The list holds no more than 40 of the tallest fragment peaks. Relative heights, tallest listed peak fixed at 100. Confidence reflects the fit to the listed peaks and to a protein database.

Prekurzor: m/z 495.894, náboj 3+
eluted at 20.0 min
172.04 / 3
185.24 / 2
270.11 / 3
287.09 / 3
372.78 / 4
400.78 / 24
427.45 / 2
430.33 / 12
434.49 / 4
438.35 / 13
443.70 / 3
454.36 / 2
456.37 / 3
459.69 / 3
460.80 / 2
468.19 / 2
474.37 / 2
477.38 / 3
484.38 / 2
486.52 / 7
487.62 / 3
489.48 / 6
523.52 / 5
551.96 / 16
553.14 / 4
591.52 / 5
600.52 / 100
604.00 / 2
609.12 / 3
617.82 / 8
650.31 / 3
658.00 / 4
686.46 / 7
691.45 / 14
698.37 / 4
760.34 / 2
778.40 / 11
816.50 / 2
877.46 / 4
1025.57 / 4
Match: NGDPGADDRAAAAER
Posterior probability: 0.99
PTMs: none
Calculated monoisotopic mass: 1484.6604 Da
Bond coverage: 7 of 14
Measured neutral mass: 1484.660 Da
Residues whose order the peaks leave open: A6-D7, R9-R15
Annotated peaks: b2 = 172.04, b3-17 = 270.11, y7(2+) = 372.78, y12(3+) = 400.78, y8(2+) = 430.33, y10(2+) = 523.52, y11(2+) = 551.96, y12(2+) = 600.52, y13(2+) = 658.00, y14(2+) = 686.46

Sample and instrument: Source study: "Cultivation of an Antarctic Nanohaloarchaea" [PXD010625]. Conditions of this sample: run type: fraction series; organism: Candidatus Nanohaloarchaeum antarcticus with Halorubrum lacusprofundi (enrichment co-culture); material: cells (whole cell protein extract); extract: SDS-PAGE gel slice, in-gel trypsin digest; fraction: gel slice 95-175 kDa. The proteins underwent trypsin digestion. Mass spectrometer: Orbitrap Fusion Lumos. The fragment scans are low resolution (about ±0.5 m/z).